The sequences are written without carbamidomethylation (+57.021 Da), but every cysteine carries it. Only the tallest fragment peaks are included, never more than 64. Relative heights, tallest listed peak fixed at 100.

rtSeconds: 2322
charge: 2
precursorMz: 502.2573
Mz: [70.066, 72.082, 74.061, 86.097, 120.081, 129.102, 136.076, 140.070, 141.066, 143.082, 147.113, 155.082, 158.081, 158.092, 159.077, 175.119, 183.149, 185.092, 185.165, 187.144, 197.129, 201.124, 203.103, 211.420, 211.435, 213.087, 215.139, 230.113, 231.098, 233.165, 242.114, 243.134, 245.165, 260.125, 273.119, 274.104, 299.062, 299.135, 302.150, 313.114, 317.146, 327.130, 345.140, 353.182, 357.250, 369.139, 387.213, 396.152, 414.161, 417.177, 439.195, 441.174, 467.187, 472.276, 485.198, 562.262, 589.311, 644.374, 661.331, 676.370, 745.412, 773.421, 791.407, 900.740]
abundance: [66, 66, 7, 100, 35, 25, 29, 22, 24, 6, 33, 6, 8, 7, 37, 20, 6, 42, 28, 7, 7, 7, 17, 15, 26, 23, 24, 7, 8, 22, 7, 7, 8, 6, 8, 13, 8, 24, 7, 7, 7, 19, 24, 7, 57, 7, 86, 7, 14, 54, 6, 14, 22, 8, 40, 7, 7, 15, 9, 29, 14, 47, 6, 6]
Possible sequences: {"ETPGFDPLK": "98%"}
Chemical formula: C46H70N10O15; Theoretical neutral mass: 1002.5022 Da; Precursor mass error: -2.2 ppm; Intensity explained: 45%; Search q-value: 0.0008; Source protein: Uncharacterized protein sll0005 (sll0005, Q55680); Taxon: Synechocystis sp.; Order not fixed by the main ion series: E1-T2, G4-F5, P7-L8
Identified fragments: y1 at 147.11; y3 at 357.25; y4 at 472.28; y6 at 676.37; y7 at 773.42; y7^2 at 387.21; b2 at 231.10; y1-H2O at 129.10; b2-H2O at 213.09; a2 at 203.10; int(PGF) at 302.15; int(PGFD) at 417.18; imm(P) at 70.07; imm(T) at 74.06; imm(L/I) at 86.10; imm(F) at 120.08

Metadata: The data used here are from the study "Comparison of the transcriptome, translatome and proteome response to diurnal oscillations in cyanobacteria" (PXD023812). This sample is of Synechocystis sp. PCC 6803 substr. GT-I origin. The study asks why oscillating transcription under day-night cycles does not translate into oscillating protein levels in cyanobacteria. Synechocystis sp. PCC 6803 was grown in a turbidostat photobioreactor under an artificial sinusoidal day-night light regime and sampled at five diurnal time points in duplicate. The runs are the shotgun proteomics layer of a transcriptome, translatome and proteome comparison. Sample conditions: strain: PCC 6803 substrain GT-I; material: cells; medium: BG-11; setting: turbidostat photobioreactor, artificial day-night light regime, 7% CO2. The protein sample was treated with trypsin for digestion. Instrument: Q Exactive HF, HCD.